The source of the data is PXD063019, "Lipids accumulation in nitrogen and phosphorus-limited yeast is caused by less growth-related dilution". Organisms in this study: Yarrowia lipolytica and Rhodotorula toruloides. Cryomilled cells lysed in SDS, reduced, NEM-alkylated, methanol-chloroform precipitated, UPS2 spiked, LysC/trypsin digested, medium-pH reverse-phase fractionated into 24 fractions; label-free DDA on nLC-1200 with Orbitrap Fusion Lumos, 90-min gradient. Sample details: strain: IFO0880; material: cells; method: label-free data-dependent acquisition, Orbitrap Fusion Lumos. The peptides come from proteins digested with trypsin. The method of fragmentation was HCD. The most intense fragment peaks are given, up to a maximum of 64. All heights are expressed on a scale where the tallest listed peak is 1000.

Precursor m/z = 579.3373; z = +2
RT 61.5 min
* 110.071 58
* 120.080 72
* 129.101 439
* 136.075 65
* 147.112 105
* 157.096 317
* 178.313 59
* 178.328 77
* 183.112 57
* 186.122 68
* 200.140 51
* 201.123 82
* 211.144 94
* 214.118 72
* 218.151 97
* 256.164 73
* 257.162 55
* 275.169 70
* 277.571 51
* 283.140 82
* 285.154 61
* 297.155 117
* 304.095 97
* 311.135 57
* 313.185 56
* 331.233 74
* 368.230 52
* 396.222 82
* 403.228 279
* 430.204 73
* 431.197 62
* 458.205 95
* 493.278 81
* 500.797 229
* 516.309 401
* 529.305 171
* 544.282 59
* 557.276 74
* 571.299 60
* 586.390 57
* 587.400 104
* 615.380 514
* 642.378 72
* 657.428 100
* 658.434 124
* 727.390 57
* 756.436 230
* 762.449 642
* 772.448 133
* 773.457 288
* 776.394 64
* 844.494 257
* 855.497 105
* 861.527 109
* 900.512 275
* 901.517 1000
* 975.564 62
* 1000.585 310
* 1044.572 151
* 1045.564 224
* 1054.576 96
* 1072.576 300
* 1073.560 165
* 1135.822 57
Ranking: {"LS(-h2o)NVFVIGAGAK": "probable"}
Modified residues: dehydration on S2 | Chemical formula: C54H88N14O14 | Cleavages seen: 10 of 11 | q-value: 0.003 | Order taken from the database: G8-A9
Fragment assignments:
* 110.071 58 ?
* 120.080 72 F immonium
* 129.101 439 y1-H2O
* 136.075 65 ?
* 147.112 105 y1
* 157.096 317 ?
* 178.313 59 ?
* 178.328 77 ?
* 183.112 57 b2
* 186.122 68 ?
* 200.140 51 y2-H2O
* 201.123 82 y2-NH3
* 211.144 94 ?
* 214.118 72 ?
* 218.151 97 y2
* 256.164 73 ?
* 257.162 55 y3-H2O
* 275.169 70 y3
* 277.571 51 ?
* 283.140 82 int. S(-h2o)NV
* 285.154 61 ?
* 297.155 117 b3
* 304.095 97 ?
* 311.135 57 ?
* 313.185 56 ?
* 331.233 74 ?
* 368.230 52 a4
* 396.222 82 b4
* 403.228 279 y5
* 430.204 73 int. S(-h2o)NVF
* 431.197 62 ?
* 458.205 95 ?
* 493.278 81 ?
* 500.797 229 ?
* 516.309 401 y6
* 529.305 171 ?
* 544.282 59 ?
* 557.276 74 ?
* 571.299 60 ?
* 586.390 57 ?
* 587.400 104 ?
* 615.380 514 y7
* 642.378 72 ?
* 657.428 100 ?
* 658.434 124 ?
* 727.390 57 ?
* 756.436 230 ?
* 762.449 642 y8
* 772.448 133 ?
* 773.457 288 ?
* 776.394 64 ?
* 844.494 257 y9-NH3
* 855.497 105 ?
* 861.527 109 ?
* 900.512 275 ?
* 901.517 1000 ?
* 975.564 62 y10
* 1000.585 310 ?
* 1044.572 151 y11
* 1045.564 224 ?
* 1054.576 96 ?
* 1072.576 300 ?
* 1073.560 165 ?
* 1135.822 57 ?